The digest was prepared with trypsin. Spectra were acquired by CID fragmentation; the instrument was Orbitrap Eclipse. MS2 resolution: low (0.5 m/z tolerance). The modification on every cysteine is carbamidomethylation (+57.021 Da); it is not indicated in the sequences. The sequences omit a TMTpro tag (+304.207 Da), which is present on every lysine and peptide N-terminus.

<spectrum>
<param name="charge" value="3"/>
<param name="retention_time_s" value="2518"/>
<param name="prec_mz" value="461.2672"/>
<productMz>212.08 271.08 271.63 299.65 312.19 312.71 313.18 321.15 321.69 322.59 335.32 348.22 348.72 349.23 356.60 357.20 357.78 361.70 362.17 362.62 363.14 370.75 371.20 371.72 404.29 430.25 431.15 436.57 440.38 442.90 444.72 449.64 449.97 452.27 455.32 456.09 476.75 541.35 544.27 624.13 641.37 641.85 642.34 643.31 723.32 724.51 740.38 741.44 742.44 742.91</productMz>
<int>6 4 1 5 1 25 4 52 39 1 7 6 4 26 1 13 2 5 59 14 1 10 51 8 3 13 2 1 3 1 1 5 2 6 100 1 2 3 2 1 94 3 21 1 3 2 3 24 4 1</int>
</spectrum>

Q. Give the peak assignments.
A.
- 430.25: y4
- 641.37: y6 +PN
- 321.15: y6 2+
- 740.38: y7 +V
- 370.75: y7 2+
- 404.29: b1 +V
- 541.35: b2 +H
- 741.44: b4 +TV
- 455.32: precursor-H2O 3+
- 431.15: y4 M+1
- 742.44: b4 M+1

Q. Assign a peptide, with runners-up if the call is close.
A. VHTVPNPTGR
Estimated confidence: confident
Alternative assignments: none close